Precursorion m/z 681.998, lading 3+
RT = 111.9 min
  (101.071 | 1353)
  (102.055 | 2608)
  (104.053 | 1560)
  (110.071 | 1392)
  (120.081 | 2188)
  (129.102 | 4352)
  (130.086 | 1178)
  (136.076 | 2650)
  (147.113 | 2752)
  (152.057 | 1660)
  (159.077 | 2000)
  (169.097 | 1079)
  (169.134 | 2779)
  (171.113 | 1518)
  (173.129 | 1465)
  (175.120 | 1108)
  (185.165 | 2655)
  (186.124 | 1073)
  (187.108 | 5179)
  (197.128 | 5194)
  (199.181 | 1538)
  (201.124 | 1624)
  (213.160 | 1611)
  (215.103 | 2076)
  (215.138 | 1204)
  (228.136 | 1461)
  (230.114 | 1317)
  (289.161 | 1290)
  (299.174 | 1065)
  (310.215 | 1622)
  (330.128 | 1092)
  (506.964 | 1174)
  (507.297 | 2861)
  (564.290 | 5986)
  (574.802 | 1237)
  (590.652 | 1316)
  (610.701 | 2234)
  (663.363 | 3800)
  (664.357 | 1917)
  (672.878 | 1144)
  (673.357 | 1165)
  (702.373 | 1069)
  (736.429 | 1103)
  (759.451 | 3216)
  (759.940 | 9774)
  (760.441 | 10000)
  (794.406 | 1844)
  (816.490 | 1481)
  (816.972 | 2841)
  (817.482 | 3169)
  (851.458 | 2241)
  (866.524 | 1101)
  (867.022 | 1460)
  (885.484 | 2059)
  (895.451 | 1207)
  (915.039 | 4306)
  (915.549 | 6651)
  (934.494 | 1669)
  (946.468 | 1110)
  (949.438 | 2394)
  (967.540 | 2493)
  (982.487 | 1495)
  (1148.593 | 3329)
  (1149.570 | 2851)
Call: YADKNVEEISTMVGFANR (prob. 90%)
Molecular formula: C88H138N24O30S
Monoisotopic mass: 2042.9731 Da
Share of listed intensity explained: 20%
Observed mass: 2042.972 Da
Peak identities: 175.120: y1+ +R, 289.161: y2+ +N, 564.290: y5+ +GFA, 663.363: y6+ +V, 794.406: y7+ +M, 895.451: y8+ +T, 982.487: y9+ +S, 949.438: b8+, 1149.570: b10+ +IS, 102.055: E immonium, 104.053: M immonium, 120.081: F immonium, 136.076: Y immonium

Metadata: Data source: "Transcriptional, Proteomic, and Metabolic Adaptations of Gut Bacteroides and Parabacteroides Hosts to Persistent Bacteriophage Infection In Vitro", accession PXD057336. The digesting enzyme was trypsin. For these measurements the instrument was Orbitrap Exploris 480 and fragmentation was done by HCD.